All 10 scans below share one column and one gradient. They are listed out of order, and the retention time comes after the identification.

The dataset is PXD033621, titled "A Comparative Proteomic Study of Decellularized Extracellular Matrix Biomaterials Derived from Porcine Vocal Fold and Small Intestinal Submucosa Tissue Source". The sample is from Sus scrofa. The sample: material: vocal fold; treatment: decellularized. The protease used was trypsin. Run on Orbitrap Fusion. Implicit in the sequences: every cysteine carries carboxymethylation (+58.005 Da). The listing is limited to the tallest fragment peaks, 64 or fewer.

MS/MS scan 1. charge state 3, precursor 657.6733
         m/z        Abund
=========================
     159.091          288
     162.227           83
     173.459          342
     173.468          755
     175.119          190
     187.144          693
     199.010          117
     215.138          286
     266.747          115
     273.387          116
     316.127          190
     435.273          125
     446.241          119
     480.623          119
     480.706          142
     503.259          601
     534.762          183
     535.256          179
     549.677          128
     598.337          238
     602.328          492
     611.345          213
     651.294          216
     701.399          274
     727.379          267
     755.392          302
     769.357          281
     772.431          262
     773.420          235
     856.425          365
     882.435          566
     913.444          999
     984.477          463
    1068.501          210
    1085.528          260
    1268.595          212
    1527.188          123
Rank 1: TLEATISGLTAGEEYIFR, probability 99%
Annotated peaks:
  175.119 y1
  187.144 a2
  215.138 b2
  435.273 y3
  534.762 y9-NH3²⁺
  598.337 y4
  611.345 b6-H2O
  727.379 y5
  755.392 b8-H2O
  856.425 y6
  913.444 y7
  984.477 y8
  1068.501 y9-NH3
  1085.528 y9
Elution time: 121.6 minutes

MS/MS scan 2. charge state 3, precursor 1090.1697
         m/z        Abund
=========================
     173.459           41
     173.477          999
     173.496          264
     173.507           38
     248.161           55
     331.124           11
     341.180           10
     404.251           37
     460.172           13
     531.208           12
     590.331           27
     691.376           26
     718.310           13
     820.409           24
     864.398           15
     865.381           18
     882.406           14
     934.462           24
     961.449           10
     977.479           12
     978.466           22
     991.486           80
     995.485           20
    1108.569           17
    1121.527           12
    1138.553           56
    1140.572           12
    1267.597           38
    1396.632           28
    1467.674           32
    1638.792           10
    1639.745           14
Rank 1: SGTIFDNFLITNDEAYAEEFGNETWGVTK, probability 99%
Annotated peaks:
  248.161 y2
  331.124 TND internal
  341.180 b4-H2O
  404.251 y4
  460.172 TNDE internal
  590.331 y5
  691.376 y6
  718.310 b7-NH3
  864.398 b8-H2O
  865.381 b8-NH3
  882.406 b8
  934.462 y8
  977.479 b9-H2O
  978.466 b9-NH3
  991.486 y9
  995.485 b9
  1108.569 b10
  1121.527 y10-NH3
  1138.553 y10
  1267.597 y11
  1396.632 y12
  1467.674 y13
Elution time: 144.8 minutes

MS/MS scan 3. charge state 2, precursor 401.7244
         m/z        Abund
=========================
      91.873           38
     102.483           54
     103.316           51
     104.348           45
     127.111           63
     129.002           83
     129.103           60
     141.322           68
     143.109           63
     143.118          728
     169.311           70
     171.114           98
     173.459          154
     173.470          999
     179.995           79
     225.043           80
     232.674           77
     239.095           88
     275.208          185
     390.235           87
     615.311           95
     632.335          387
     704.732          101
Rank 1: AVNQDKK, probability 90%
Annotated peaks:
  129.103 y1-H2O
  143.118 a2
  171.114 b2
  275.208 y2
  390.235 y3
  615.311 y5-NH3
  632.335 y5
Elution time: 13.7 minutes

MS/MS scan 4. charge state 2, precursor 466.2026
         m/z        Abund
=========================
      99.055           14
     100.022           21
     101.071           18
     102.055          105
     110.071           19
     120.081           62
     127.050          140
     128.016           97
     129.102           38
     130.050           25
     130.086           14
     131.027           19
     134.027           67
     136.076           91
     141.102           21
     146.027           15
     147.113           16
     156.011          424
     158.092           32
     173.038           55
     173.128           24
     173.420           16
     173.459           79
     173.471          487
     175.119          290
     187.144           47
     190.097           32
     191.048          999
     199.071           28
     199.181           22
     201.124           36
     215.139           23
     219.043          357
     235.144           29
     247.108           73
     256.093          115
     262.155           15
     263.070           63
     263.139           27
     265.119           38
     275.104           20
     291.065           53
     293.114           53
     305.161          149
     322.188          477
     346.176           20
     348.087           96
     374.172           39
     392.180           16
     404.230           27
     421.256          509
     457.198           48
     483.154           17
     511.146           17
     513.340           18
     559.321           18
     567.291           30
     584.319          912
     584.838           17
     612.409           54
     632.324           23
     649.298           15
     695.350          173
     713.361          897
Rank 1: GCEYVFR, probability 99%
Annotated peaks:
  102.055 imm(E)
  120.081 imm(F)
  136.076 imm(Y)
  158.092 y1-NH3
  175.119 y1
  191.048 a2
  219.043 b2
  235.144 YV-CO internal
  263.070 CE-CO internal
  263.139 YV internal
  265.119 EY-CO internal
  275.104 EY-H2O internal
  291.065 CE internal
  293.114 EY internal
  305.161 y2-NH3
  322.188 y2
  348.087 b3
  374.172 EYV-H2O internal
  392.180 EYV internal
  404.230 y3-NH3
  421.256 y3
  457.198 parent-H2O²⁺
  483.154 a4
  511.146 b4
  567.291 y4-NH3
  584.319 y4
  695.350 y5-H2O
  713.361 y5
Elution time: 46.6 minutes

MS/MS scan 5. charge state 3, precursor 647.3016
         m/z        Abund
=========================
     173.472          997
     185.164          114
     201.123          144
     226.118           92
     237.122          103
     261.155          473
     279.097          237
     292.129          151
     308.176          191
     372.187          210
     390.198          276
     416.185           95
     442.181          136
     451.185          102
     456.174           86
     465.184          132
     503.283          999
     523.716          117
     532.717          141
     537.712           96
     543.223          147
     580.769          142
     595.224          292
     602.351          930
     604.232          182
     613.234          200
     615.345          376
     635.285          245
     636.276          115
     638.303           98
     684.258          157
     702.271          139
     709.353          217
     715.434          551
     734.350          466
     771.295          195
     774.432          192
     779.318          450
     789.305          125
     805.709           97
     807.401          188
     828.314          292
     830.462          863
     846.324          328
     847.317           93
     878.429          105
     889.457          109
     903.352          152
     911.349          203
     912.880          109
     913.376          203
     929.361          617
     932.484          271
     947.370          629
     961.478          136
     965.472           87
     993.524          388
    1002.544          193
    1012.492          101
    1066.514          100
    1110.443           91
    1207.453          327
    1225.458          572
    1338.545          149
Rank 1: EADRDDSGTYDLVLENK, probability 99%
Annotated peaks:
  261.155 y2
  279.097 YD internal
  372.187 y3-H2O
  390.198 y3
  465.184 b9-H2O²⁺
  503.283 y4
  602.351 y5
  604.232 b11-H2O²⁺
  613.234 b11²⁺
  684.258 b6-H2O
  702.271 b6
  715.434 y6
  771.295 b7-H2O
  789.305 b7
  828.314 b8-H2O
  830.462 y7
  846.324 b8
  929.361 b9-H2O
  947.370 b9
  993.524 y8
  1110.443 b10
  1207.453 b11-H2O
  1225.458 b11
  1338.545 b12
Elution time: 53.1 minutes

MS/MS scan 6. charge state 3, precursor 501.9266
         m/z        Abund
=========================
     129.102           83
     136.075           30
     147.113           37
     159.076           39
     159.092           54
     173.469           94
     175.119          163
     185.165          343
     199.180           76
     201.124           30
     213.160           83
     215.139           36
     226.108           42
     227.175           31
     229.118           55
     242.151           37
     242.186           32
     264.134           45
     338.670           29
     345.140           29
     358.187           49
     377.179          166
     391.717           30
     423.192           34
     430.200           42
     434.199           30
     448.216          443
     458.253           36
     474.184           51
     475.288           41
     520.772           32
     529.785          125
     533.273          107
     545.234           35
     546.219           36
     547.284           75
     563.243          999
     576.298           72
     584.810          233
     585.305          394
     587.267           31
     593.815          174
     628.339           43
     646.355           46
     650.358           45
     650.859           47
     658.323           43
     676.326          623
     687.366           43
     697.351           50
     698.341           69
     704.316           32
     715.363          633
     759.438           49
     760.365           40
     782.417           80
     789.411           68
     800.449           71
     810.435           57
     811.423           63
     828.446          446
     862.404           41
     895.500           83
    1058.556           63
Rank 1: KLSEQELLDASDR, probability 99%
Annotated peaks:
  159.076 AS internal
  175.119 y1
  199.180 LL-CO internal
  201.124 LS internal
  227.175 LL internal
  229.118 LD internal
  242.186 b2
  338.670 y6²⁺
  345.140 SEQ internal
  358.187 b6²⁺
  377.179 y3
  430.200 y4-H2O
  448.216 y4
  474.184 SEQE internal
  545.234 y5-H2O
  546.219 y5-NH3
  563.243 y5
  676.326 y6
  687.366 a6
  697.351 b6-H2O
  698.341 b6-NH3
  715.363 b6
  789.411 y7
  800.449 a7
  810.435 b7-H2O
  811.423 b7-NH3
  828.446 b7
Elution time: 42.8 minutes

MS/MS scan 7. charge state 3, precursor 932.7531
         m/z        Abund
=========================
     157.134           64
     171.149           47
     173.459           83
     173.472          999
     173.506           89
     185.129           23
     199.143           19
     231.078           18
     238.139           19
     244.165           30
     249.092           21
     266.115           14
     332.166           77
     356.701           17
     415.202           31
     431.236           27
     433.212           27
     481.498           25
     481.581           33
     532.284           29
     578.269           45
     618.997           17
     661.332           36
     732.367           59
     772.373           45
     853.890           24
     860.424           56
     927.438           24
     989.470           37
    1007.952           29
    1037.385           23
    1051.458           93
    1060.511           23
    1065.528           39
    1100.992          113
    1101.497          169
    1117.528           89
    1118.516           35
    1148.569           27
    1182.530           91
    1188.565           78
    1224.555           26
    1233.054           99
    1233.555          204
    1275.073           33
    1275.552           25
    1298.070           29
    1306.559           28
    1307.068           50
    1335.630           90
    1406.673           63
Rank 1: AIM(ox)TYVSCFYHAFAGAEQAETAANR, probability 99%
Annotated peaks:
  157.134 a2
  185.129 b2
  249.092 M(ox)T internal
  332.166 b3
  415.202 b4-H2O
  431.236 y4
  433.212 b4
  532.284 y5
  578.269 b5-H2O
  661.332 y6
  732.367 y7
  772.373 y15²⁺
  853.890 y16²⁺
  860.424 y8
  927.438 y17²⁺
  989.470 y9
  1007.952 y18²⁺
  1051.458 y19²⁺
  1060.511 y10
  1100.992 y20²⁺
  1101.497 y20²⁺ isotope
  1117.528 y11
  1182.530 y21²⁺
  1188.565 y12
  1224.555 y22-NH3²⁺
  1233.054 y22²⁺
  1233.555 y22²⁺ isotope
  1298.070 y23-NH3²⁺
  1306.559 y23²⁺
  1307.068 y23²⁺ isotope
  1335.630 y13
  1406.673 y14
Elution time: 115.2 minutes

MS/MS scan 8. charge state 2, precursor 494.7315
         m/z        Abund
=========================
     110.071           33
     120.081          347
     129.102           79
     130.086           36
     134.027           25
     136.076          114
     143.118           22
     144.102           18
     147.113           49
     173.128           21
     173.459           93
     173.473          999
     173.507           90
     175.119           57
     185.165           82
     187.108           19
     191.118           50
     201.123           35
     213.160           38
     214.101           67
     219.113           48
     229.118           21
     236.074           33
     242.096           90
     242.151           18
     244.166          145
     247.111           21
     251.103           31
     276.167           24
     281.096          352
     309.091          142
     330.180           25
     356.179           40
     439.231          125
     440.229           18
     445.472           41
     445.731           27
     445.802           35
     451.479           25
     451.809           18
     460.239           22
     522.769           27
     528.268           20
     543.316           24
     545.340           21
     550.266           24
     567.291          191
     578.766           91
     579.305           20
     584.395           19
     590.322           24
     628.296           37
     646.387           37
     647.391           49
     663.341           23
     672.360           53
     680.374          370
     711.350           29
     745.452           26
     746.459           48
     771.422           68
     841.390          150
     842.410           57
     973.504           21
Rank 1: FCLQYTR, probability 99%
Annotated peaks:
  120.081 imm(F)
  136.076 imm(Y)
  175.119 y1
  276.167 y2
  281.096 a2
  309.091 b2
  439.231 y3
  550.266 y4-NH3
  567.291 y4
  663.341 y5-NH3
  680.374 y5
  841.390 y6
Elution time: 55.2 minutes

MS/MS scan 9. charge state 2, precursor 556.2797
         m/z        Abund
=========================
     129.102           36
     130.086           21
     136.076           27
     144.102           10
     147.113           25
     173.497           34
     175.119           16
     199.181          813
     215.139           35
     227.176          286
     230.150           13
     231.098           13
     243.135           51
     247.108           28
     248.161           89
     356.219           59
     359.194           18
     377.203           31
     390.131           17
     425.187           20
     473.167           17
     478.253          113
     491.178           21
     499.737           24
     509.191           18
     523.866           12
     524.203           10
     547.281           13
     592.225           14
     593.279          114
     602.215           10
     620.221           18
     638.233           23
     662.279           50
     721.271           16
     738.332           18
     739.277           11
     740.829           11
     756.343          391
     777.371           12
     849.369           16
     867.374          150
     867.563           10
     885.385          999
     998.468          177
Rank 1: LLEYDTETK, probability 99%
Annotated peaks:
  129.102 y1-H2O
  130.086 y1-NH3
  136.076 imm(Y)
  147.113 y1
  199.181 a2
  215.139 LE-CO internal
  227.176 b2
  230.150 y2-H2O
  231.098 TE internal
  243.135 LE internal
  248.161 y2
  356.219 b3
  359.194 y3-H2O
  377.203 y3
  478.253 y4
  499.737 y8²⁺
  509.191 EYDT internal
  547.281 parent-H2O²⁺
  593.279 y5
  738.332 y6-H2O
  756.343 y6
  867.374 y7-H2O
  885.385 y7
  998.468 y8
Elution time: 34.0 minutes

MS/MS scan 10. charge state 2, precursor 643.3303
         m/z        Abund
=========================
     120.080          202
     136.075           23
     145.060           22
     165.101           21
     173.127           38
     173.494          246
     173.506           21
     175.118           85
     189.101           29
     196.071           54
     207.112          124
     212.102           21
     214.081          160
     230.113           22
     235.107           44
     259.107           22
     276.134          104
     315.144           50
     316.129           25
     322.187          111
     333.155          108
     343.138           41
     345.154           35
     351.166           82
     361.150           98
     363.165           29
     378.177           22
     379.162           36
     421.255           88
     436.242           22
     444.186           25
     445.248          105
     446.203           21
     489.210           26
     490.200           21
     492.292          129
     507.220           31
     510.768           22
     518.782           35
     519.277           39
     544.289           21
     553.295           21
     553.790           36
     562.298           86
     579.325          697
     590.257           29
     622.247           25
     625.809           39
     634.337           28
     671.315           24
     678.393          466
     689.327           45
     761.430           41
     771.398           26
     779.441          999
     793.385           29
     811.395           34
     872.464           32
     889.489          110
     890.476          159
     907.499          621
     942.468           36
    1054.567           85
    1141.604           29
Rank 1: GSSFQTVSAVFR, probability 99%
Annotated peaks:
  120.080 imm(F)
  145.060 b2
  175.118 y1
  207.112 SF-CO internal
  212.102 QT-H2O internal
  214.081 b3-H2O
  230.113 QT internal
  235.107 SF internal
  276.134 FQ internal
  322.187 y2
  345.154 SFQ-H2O internal
  351.166 a4
  361.150 b4-H2O
  363.165 SFQ internal
  379.162 b4
  421.255 y3
  445.248 y8-H2O²⁺
  489.210 b5-H2O
  492.292 y4
  507.220 b5
  518.782 y9-H2O²⁺
  519.277 y9-NH3²⁺
  562.298 y5-NH3
  579.325 y5
  590.257 b6-H2O
  678.393 y6
  689.327 b7-H2O
  761.430 y7-H2O
  779.441 y7
  889.489 y8-H2O
  890.476 y8-NH3
  907.499 y8
  1054.567 y9
  1141.604 y10
Elution time: 71.8 minutes